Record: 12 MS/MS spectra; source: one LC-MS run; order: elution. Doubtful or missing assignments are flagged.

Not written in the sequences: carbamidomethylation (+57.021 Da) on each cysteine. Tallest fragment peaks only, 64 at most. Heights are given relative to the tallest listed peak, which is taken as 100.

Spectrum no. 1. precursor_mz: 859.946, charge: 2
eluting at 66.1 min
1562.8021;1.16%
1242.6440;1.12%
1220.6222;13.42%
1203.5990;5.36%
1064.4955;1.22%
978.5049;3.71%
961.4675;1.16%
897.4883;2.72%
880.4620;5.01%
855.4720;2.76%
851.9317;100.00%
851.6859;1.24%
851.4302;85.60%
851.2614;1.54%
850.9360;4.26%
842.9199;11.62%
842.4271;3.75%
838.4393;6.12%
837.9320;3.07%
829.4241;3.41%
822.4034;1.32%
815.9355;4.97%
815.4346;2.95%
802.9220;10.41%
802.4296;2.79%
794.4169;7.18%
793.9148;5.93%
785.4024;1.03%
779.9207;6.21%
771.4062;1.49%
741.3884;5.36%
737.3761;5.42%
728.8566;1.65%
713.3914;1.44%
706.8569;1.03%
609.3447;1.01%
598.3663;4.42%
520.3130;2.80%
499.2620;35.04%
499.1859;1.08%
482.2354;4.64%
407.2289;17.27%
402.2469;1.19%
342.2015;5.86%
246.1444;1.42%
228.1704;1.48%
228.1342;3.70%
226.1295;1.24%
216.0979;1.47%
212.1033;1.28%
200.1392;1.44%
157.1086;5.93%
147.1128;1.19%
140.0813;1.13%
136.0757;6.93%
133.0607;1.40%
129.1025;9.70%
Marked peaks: 133.0607 y1, 246.1444 y2, 822.4034 y7, 978.5049 y8, 1220.6222 y10, 499.2620 b4, 741.3884 b6, 897.4883 b7, 737.3761 b12++, 793.9148 b13++, 228.1342 y2-H2O, 961.4675 y8-NH3, 1203.5990 y10-NH3, 482.2354 b4-NH3, 880.4620 b7-NH3, 728.8566 b12-NH3++, 785.4024 b13-NH3++, 713.3914 a6, 850.9360 prec-H2O++, 851.4302 prec-NH3++, 216.0979 internal TN, 342.2015 internal LDI, 136.0757 Y immonium, 794.4169 b13++ iso1, 851.9317 prec-NH3++ iso1
Interpretation: RNLDIERPTYTNLN
Reliability: fairly confident, 90%

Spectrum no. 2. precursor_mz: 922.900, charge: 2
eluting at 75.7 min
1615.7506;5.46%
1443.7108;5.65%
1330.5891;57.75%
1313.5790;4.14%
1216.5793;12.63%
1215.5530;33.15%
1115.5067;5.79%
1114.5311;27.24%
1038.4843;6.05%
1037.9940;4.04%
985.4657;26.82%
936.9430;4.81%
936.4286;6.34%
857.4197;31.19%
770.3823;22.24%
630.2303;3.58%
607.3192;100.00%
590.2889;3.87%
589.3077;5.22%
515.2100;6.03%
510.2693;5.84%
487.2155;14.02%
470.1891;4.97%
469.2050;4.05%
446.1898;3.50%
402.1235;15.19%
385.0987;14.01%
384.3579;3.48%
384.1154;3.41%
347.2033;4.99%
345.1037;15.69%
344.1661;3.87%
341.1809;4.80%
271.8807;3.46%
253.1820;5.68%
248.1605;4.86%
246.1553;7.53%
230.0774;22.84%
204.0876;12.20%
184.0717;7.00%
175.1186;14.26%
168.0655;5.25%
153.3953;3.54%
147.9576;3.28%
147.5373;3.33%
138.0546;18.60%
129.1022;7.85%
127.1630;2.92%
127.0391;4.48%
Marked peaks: 175.1186 y1, 246.1553 y2, 347.2033 y3, 510.2693 y4, 607.3192 y5, 770.3823 y6, 857.4197 y7, 985.4657 y8, 1114.5311 y9, 1215.5530 y10, 1330.5891 y11, 230.0774 b2, 345.1037 b3, 402.1235 b4, 515.2100 b5, 630.2303 b6, 589.3077 y5-H2O, 590.2889 y5-NH3, 1313.5790 y11-NH3, 384.1154 b4-H2O, 385.0987 b4-NH3, 487.2155 a5, 446.1898 internal TEQS
Interpretation: NN(+0.98)DGIDTEQSYPYTAR
Reliability: tentative, 60%
Other candidates: N(+0.98)NDGIDTEQSYPYTAR (doubtful, 35%)
The doubt is over which residue is modified.

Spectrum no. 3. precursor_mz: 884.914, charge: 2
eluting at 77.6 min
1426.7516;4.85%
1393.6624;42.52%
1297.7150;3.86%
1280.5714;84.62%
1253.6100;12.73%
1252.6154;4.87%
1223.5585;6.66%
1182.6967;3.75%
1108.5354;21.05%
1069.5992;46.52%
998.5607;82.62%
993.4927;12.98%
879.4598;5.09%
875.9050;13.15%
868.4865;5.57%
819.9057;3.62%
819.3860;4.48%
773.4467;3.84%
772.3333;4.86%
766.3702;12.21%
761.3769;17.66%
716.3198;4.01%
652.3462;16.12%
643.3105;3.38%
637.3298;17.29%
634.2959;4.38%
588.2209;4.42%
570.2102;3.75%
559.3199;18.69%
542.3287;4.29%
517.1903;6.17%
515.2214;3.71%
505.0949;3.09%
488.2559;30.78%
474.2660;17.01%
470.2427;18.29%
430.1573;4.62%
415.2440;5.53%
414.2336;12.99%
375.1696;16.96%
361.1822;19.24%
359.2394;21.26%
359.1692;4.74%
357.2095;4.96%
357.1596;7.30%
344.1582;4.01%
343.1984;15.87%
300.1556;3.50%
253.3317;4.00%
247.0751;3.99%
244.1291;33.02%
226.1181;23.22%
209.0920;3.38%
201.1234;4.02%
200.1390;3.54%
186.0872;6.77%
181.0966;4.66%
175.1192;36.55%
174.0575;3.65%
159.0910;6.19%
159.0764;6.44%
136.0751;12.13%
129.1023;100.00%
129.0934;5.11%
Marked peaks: 175.1192 y1, 361.1822 y3, 474.2660 y4, 637.3298 y5, 766.3702 y6, 879.4598 y7, 993.4927 y8, 1108.5354 y9, 1223.5585 y10, 1280.5714 y11, 1393.6624 y12, 761.3769 y13++, 247.0751 b2, 375.1696 b3, 488.2559 b4, 344.1582 y3-NH3, 357.1596 b3-H2O, 470.2427 b4-H2O, 875.9050 prec-NH3++, 244.1291 internal DK, 300.1556 internal LGE, 414.2336 internal DKLG, 136.0751 Y immonium
Interpretation: MDKLGDDNLEYLGER isolated at M+1
Reliability: confident, 99%

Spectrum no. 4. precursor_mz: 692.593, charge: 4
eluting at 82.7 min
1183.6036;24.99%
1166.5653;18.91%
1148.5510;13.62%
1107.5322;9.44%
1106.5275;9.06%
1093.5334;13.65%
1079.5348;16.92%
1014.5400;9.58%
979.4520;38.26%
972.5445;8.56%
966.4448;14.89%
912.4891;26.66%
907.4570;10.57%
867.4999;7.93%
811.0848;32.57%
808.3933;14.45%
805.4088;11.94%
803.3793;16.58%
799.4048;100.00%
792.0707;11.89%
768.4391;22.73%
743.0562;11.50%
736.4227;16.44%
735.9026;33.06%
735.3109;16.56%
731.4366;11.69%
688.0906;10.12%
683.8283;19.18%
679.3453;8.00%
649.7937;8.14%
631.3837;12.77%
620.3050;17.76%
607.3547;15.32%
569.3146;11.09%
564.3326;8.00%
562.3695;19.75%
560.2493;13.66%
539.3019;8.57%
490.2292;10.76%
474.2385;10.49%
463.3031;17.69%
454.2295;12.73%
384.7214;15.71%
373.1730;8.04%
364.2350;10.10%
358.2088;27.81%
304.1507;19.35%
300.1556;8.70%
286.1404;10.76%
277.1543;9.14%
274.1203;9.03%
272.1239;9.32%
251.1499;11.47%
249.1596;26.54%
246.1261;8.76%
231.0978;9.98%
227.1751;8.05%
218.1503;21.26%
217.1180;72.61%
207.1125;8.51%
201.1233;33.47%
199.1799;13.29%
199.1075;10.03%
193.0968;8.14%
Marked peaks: 218.1503 y2, 631.3837 y6, 768.4391 y7, 384.7214 y7++, 867.4999 y8, 564.3326 y10++, 743.0562 y19+++, 792.0707 y20+++, 811.0848 y21+++, 201.1233 y2-NH3, 688.0906 prec-NH3++++
Interpretation: N(+0.98)GYGFINRDDNKEDIFVHQTAIAK isolated at M+1
Reliability: leaning, 65%
Other candidates: NGYGFINRDDN(+0.98)KEDIFVHQTAIAK isolated at M+1 (doubtful, 10%); NGYGFIN(+0.98)RDDNKEDIFVHQTAIAK isolated at M+1 (doubtful, 5%); other (doubtful, 20%)

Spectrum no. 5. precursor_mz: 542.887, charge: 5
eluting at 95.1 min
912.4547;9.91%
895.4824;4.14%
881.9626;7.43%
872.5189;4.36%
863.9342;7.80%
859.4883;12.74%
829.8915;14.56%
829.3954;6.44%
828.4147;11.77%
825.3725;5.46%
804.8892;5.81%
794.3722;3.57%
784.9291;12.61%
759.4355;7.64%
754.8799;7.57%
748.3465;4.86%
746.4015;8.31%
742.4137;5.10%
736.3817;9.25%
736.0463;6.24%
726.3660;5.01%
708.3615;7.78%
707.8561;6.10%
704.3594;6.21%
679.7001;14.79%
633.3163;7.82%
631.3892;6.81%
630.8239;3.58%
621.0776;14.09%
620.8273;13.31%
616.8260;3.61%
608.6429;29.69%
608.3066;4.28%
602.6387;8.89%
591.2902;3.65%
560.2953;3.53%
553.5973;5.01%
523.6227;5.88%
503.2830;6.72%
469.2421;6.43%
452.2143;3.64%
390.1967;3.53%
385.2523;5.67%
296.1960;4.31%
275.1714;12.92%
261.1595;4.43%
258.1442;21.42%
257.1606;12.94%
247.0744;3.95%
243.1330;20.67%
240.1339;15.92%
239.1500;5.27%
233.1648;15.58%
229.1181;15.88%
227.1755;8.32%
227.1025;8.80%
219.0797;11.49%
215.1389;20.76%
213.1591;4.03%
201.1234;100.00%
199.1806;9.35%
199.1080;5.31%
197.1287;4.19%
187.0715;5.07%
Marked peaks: 275.1714 y2, 390.1967 y3, 503.2830 y4, 759.4355 y6, 872.5189 y7, 784.9291 y13++, 523.6227 y13+++, 679.7001 y17+++, 229.1181 b2, 736.0463 b19+++, 257.1606 y2-H2O, 258.1442 y2-NH3, 742.4137 y6-NH3, 201.1234 a2, 469.2421 internal KPEN, 736.3817 b19+++ iso1
Interpretation: DLADEKPENKPEIDELLQKLDQK isolated at M+2
Reliability: fairly confident, 90%

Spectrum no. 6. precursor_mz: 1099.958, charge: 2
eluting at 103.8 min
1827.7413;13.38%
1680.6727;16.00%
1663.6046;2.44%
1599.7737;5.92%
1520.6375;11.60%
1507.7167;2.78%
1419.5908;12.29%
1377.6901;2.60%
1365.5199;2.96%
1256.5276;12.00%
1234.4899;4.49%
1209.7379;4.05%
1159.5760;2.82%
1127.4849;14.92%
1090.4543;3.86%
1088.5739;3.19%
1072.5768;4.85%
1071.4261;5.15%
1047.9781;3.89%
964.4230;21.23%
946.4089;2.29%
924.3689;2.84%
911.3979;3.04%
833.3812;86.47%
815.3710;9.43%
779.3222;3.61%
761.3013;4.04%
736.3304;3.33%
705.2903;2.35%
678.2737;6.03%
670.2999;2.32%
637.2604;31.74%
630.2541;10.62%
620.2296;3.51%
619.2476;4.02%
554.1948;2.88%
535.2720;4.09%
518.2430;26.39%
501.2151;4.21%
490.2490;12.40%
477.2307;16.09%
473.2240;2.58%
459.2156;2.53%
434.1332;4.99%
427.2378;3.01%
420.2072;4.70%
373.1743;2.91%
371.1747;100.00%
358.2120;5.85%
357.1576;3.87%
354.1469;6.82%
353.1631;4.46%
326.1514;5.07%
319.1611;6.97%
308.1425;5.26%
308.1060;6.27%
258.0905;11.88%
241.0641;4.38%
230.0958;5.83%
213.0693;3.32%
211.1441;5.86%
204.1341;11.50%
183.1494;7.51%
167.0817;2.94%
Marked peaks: 204.1341 y2, 319.1611 y3, 420.2072 y4, 477.2307 y5, 637.2604 y6, 736.3304 y7, 833.3812 y8, 964.4230 y9, 1127.4849 y10, 1256.5276 y11, 1419.5908 y12, 1520.6375 y13, 1680.6727 y14, 1827.7413 y15, 258.0905 b2, 371.1747 b3, 518.2430 b4, 678.2737 b5, 779.3222 b6, 1071.4261 b8, 1234.4899 b9, 1365.5199 b10, 459.2156 y5-H2O, 619.2476 y6-H2O, 620.2296 y6-NH3, 815.3710 y8-H2O, 946.4089 y9-H2O, 353.1631 b3-H2O, 924.3689 b7-H2O, 230.0958 a2, 490.2490 a4, 1090.4543 prec-H2O++, 183.1494 internal PI-CO, 211.1441 internal PI, 308.1060 internal FC, 357.1576 internal PVC, 358.2120 internal PIF, 434.1332 internal CGTD, 554.1948 internal CTYE, 630.2541 internal PVCGTD
Interpretation: CPIFCTYEYMPVCGTDGK isolated at M+1
Reliability: confident, 99%

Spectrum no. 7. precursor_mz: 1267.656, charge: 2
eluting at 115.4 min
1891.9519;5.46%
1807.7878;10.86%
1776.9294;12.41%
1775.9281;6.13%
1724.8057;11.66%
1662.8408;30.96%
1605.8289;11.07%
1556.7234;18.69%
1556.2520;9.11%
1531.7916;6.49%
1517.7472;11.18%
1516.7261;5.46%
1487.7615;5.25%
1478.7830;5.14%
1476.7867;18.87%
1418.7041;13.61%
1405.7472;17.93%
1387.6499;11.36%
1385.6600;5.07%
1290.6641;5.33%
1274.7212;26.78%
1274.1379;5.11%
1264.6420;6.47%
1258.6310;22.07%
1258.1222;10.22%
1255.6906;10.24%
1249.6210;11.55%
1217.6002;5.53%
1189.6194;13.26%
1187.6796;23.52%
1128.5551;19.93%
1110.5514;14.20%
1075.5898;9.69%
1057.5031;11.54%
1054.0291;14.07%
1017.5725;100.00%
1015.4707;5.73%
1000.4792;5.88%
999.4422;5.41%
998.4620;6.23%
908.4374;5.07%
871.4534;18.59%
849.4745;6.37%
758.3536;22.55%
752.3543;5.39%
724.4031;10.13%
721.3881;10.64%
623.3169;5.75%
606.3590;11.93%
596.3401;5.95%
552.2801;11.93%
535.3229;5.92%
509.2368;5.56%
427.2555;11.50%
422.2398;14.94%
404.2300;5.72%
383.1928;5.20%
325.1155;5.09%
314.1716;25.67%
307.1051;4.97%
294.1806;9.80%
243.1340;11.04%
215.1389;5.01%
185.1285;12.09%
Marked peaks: 294.1806 y2, 422.2398 y3, 535.3229 y4, 606.3590 y5, 721.3881 y6, 849.4745 y7, 1017.5725 y9, 1187.6796 y11, 1274.7212 y12, 1405.7472 y13, 1476.7867 y14, 1605.8289 y15, 1662.8408 y16, 1775.9281 y17, 1054.0291 y20++, 1110.5514 y21++, 185.1285 b2, 314.1716 b3, 427.2555 b4, 758.3536 b7, 1057.5031 b10, 1128.5551 b11, 1516.7261 b15, 404.2300 y3-H2O, 1258.6310 prec-NH3++, 215.1389 internal EL-CO, 243.1340 internal EL, 596.3401 internal PAKDAI, 1776.9294 y17 iso1
Interpretation: LAELSEDLGEAMSGIPAKDAIQFK isolated at M+1
Reliability: fairly confident, 90%

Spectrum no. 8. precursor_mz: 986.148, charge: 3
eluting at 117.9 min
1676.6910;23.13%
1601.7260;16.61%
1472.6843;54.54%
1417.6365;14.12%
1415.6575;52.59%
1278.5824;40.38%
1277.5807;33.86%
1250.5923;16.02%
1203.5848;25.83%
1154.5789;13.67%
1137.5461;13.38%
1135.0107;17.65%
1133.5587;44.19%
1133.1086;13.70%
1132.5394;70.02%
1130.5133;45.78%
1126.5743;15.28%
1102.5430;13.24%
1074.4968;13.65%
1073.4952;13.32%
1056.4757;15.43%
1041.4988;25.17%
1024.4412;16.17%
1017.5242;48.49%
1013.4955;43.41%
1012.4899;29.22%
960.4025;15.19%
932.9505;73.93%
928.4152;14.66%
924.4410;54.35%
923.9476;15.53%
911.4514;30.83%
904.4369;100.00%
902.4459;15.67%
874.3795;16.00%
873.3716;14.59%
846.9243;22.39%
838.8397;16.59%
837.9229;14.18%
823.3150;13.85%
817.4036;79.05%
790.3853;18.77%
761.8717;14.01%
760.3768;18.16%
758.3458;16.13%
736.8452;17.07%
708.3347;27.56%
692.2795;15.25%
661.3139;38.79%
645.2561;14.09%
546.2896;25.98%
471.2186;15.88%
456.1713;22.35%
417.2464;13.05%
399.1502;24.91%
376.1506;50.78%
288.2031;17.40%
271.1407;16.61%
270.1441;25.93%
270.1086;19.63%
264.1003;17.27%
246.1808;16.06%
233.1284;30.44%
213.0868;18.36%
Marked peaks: 288.2031 y2, 417.2464 y3, 546.2896 y4, 661.3139 y5, 760.3768 y6, 817.4036 y7, 904.4369 y8, 1017.5242 y9, 1132.5394 y10, 1203.5848 y11, 1415.6575 y13, 708.3347 y13++, 1472.6843 y14, 736.8452 y14++, 1601.7260 y15, 271.1407 b4, 471.2186 b6, 928.4152 b11, 1041.4988 b12, 1154.5789 b13, 1137.5461 b13-NH3, 1013.4955 a12, 213.0868 internal PD, 270.1086 internal GPD, 399.1502 internal EGPD
Interpretation: GAAAAESAGQNLLSLEGPDADLSGVDEELR isolated at M+1
Reliability: confident, 99%

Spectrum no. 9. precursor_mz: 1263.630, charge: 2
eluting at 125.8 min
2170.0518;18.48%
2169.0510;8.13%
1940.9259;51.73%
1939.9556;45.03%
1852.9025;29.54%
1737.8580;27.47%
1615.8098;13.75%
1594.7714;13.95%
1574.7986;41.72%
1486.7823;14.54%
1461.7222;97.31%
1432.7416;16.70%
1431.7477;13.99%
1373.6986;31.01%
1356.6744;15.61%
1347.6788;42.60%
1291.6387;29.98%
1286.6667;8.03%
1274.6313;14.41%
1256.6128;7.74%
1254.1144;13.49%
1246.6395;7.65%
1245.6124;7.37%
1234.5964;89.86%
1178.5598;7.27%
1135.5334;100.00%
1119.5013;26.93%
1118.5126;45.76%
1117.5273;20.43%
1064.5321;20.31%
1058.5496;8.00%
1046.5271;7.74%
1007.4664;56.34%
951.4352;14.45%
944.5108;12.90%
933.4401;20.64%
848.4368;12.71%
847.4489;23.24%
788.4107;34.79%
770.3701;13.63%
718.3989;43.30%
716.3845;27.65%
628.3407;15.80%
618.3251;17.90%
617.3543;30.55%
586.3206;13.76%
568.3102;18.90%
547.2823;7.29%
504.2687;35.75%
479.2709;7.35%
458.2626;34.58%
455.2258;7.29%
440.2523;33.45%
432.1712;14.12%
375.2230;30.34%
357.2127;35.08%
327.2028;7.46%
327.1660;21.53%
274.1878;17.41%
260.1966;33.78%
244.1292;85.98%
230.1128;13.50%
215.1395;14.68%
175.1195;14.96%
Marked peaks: 260.1966 y2, 375.2230 y3, 504.2687 y4, 617.3543 y5, 718.3989 y6, 847.4489 y7, 1007.4664 y8, 1135.5334 y9, 1234.5964 y10, 1347.6788 y11, 1461.7222 y12, 1574.7986 y13, 1737.8580 y14, 1852.9025 y15, 1939.9556 y16, 2169.0510 y18, 244.1292 b3, 357.2127 b4, 458.2626 b5, 586.3206 b6, 951.4352 b9, 1064.5321 b10, 1178.5598 b11, 1291.6387 b12, 1117.5273 y9-H2O, 1118.5126 y9-NH3, 440.2523 b5-H2O, 568.3102 b6-H2O, 770.3701 b8-H2O, 933.4401 b9-H2O, 1046.5271 b10-H2O, 1274.6313 b12-NH3, 1373.6986 b13-NH3, 1254.1144 prec-H2O++, 215.1395 internal LT, 230.1128 internal TQ, 327.2028 internal NLV, 432.1712 internal TQSD, 2170.0518 y18 iso1
Interpretation: SGVLTQSDYLNLVQCETLEDLK isolated at M+1
Reliability: confident, 99%

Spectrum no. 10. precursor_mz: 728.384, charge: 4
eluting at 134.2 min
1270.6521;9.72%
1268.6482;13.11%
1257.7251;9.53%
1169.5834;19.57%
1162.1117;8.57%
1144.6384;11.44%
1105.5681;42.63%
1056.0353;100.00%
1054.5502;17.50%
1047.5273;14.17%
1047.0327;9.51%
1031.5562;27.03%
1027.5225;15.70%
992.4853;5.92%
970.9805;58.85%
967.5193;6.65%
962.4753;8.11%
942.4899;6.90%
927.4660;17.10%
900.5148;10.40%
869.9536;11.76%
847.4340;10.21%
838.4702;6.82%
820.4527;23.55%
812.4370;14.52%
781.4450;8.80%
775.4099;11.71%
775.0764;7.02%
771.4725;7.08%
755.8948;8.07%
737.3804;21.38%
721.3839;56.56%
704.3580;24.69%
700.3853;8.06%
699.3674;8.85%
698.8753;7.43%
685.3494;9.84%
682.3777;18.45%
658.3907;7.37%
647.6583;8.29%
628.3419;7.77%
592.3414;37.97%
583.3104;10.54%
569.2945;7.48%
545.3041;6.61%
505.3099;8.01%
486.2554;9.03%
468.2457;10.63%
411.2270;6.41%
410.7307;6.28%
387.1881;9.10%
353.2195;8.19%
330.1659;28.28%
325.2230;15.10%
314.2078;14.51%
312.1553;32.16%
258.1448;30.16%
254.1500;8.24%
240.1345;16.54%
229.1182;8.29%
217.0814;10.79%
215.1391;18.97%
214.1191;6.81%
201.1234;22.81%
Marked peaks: 505.3099 y4, 592.3414 y5, 721.3839 y6, 820.4527 y7, 410.7307 y7++, 967.5193 y8, 1054.5502 y9, 1169.5834 y10, 1268.6482 y11, 698.8753 y12++, 755.8948 y13++, 812.4370 y14++, 869.9536 y15++, 927.4660 y16++, 970.9805 y17++, 647.6583 y17+++, 1027.5225 y18++, 685.3494 y18+++, 1056.0353 y19++, 704.3580 y19+++, 1105.5681 y20++, 737.3804 y20+++, 1162.1117 y21++, 775.0764 y21+++, 258.1448 b3, 486.2554 b5, 700.3853 b7, 962.4753 y17-NH3++, 1047.0327 y19-H2O++, 1047.5273 y19-NH3++, 240.1345 b3-H2O, 353.2195 b4-H2O, 468.2457 b5-H2O, 569.2945 b6-H2O, 682.3777 b7-H2O, 781.4450 b8-H2O, 838.4702 b9-H2O, 201.1234 internal LS, 215.1391 internal TL, 217.0814 internal DT, 229.1182 internal LD, 312.1553 internal TLD-H2O, 314.2078 internal TLV, 330.1659 internal TLD, 387.1881 internal GTLD, 775.4099 y21+++ iso1
Interpretation: VGTLDTLVGLSDDLNKVDSFVESTTRK isolated at M+1
Reliability: confident, 99%

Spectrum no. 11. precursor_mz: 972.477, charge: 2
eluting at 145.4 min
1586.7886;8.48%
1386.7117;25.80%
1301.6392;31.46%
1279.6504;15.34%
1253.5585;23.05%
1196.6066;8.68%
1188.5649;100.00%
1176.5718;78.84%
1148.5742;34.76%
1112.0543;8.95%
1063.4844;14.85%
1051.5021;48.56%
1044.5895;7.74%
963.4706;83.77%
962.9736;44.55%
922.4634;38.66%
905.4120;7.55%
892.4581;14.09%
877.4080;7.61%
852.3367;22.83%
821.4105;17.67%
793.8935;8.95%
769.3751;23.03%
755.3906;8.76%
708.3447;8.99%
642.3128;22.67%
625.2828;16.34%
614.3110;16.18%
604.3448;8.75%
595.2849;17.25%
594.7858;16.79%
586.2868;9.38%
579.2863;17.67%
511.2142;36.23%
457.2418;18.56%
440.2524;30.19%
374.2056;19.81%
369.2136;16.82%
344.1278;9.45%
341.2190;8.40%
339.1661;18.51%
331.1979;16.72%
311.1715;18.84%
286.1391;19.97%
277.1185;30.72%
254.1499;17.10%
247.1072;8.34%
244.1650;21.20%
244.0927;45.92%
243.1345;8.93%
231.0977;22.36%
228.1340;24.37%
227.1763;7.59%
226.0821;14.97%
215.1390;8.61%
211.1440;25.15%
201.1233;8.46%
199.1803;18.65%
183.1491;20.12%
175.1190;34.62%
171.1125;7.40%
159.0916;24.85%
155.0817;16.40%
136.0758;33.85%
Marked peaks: 175.1190 y1, 579.2863 y4, 708.3447 y5, 821.4105 y6, 922.4634 y7, 1051.5021 y8, 1188.5649 y9, 594.7858 y9++, 1301.6392 y10, 1586.7886 y13, 793.8935 y13++, 244.0927 b2, 642.3128 b6, 755.3906 b7, 892.4581 b8, 226.0821 b2-H2O, 339.1661 b3-H2O, 511.2142 b5-H2O, 625.2828 b6-NH3, 614.3110 a6, 962.9736 prec-H2O++, 963.4706 prec-NH3++, 171.1125 internal IG, 199.1803 internal LI-CO, 215.1390 internal TL, 227.1763 internal LI, 228.1340 internal NI, 231.0977 internal ET, 243.1345 internal LE, 277.1185 internal FE, 286.1391 internal IGD, 595.2849 y9++ iso1
Interpretation: ENIGDLIHETLEQFER isolated at M+1
Reliability: confident, 99%

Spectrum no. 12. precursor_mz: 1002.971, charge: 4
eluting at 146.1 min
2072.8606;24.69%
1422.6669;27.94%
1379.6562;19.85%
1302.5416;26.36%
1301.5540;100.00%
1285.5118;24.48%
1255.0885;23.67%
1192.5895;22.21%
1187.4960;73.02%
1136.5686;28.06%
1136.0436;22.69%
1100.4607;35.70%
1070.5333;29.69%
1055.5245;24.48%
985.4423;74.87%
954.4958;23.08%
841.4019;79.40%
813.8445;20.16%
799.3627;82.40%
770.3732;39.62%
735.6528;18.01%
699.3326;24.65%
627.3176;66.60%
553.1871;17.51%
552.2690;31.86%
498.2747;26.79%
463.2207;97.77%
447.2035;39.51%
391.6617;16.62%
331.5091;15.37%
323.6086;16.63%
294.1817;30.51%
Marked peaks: 552.2690 y4, 699.3326 y5, 770.3732 y6, 841.4019 y7, 954.4958 y8, 1055.5245 y9, 799.3627 b15-NH3++, 463.2207 internal LSFD
Interpretation: AKNPKPTDDNESMSVFLGNLSFDADEETLAAFFEEK isolated at M+2
Reliability: tentative, 40%
Other candidates: AKNPKPTDDNESMSVFLGN(+0.98)LSFDADEETLAAFFEEK isolated at M+1 (doubtful, 5%); AKNPKPTDDN(+0.98)ESMSVFLGNLSFDADEETLAAFFEEK isolated at M+1 (doubtful, 5%); AKN(+0.98)PKPTDDNESMSVFLGNLSFDADEETLAAFFEEK isolated at M+1 (doubtful, 5%); other (tentative, 45%)
The 1 Da shift has two readings: isotope or deamidation.

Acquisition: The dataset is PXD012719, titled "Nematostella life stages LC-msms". Sample origin: Nematostella vectensis. Protease used: trypsin. For these measurements the instrument was Q Exactive and fragmentation was done by HCD.